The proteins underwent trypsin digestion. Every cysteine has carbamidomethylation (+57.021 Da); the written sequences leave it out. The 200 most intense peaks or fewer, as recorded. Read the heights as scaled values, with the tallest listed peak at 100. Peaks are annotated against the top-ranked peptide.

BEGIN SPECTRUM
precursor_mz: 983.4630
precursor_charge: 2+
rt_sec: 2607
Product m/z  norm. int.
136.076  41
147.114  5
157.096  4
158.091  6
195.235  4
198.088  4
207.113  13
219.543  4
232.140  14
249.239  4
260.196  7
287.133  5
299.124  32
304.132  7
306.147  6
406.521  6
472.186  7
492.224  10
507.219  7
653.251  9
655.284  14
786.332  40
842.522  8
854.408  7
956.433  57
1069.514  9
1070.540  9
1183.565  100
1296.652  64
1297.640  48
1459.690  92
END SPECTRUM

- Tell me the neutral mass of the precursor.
  1964.911 Da = 2 × (m/z − 1.00728).

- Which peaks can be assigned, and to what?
  * 1183.565 = y10
* 1459.690 = y12
* 1296.652 = y11
* 956.433 = y8
* 136.076 = Y immonium
* 786.332 = y6
* 232.140 = y2
* 655.284 = y5
* 492.224 = y4
* 653.251 = b6-NH3
* 1069.514 = y9
* 507.219 = b5
* 304.132 = b3-H2O
* 158.091 = y1-NH3
* 287.133 = internal TNA

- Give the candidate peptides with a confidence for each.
  GYTNAYINLGIMYMEGR
Chance of being right: 99%
Other candidates: none found

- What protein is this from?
  beta-lactamase (BCM300_01451, A0A238GWY1, Helicobacter pylori), residues 132 to 148; it is shared, with other genes numbering 32.

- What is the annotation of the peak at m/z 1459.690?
  m/z 1459.690 = y12; the last 12 residues (YINLGIMYMEGR), charge 1+.

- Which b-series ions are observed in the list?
  b5.